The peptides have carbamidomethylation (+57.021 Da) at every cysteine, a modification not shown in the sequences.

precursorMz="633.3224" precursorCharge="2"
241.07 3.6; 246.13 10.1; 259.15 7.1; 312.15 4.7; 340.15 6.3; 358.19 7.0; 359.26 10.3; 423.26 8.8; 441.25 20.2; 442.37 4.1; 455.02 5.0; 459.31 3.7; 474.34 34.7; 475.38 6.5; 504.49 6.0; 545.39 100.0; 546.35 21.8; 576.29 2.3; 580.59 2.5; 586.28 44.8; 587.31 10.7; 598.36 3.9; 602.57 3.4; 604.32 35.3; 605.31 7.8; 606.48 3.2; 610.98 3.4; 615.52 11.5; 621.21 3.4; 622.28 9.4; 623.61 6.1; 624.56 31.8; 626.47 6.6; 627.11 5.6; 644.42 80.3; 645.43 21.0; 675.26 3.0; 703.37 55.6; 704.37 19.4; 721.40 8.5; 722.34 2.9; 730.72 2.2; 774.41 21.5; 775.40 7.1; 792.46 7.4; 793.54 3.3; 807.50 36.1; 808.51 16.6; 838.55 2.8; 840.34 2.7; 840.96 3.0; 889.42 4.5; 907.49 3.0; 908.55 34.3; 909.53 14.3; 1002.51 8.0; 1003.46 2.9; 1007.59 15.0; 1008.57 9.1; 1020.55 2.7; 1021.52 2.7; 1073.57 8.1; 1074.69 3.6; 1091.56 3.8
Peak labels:
241.07 → b2-H2O
246.13 → y2
259.15 → b2
340.15 → b3-H2O
358.19 → b3
359.26 → y3
441.25 → b4-H2O
442.37 → b4-H2O M+1
459.31 → b4
474.34 → y4
475.38 → y4 M+1
504.49 → y9++
545.39 → y5
546.35 → y5 M+1
604.32 → b5-H2O
605.31 → b5-H2O M+1
622.28 → b5
624.56 → p-H2O++
626.47 → y6-H2O
644.42 → y6
645.43 → y6 M+1
703.37 → b6-H2O
704.37 → b6-H2O M+1
721.40 → b6
722.34 → b6 M+1
774.41 → b7-H2O
775.40 → b7-H2O M+1
792.46 → b7
793.54 → b7 M+1
807.50 → y7
808.51 → y7 M+1
889.42 → b8-H2O
907.49 → b8
908.55 → y8
909.53 → y8 M+1
1002.51 → b9-H2O
1003.46 → b9-H2O M+1
1007.59 → y9
1008.57 → y9 M+1
1020.55 → b9
1073.57 → b10-H2O
1074.69 → b10-H2O M+1
1091.56 → b10
Putative peptide: EEVTYVADLAR (confidence 0.99)
Monoisotopic mass: 1264.6299 Da | Precursor mass error: +0.2 ppm | Intensity explained: 84% | Bond coverage: 9 of 10 | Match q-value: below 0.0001 | Source protein: Aspartyl/glutamyl-tRNA(Asn/Gln) amidotransferase subunit C (gatC, A0A0U3G1G9) | Location: 6-16

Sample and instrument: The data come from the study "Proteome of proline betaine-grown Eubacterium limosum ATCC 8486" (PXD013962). Derived from Eubacterium limosum. Conditions of this sample: strain: ATCC 8486; material: cells; medium: defined medium with 50 mM proline betaine; treatment: growth substrate proline betaine. The digestion used trypsin. The instrument in this experiment was Orbitrap Fusion. Fragments were measured at unit resolution, so match them within 0.5 m/z.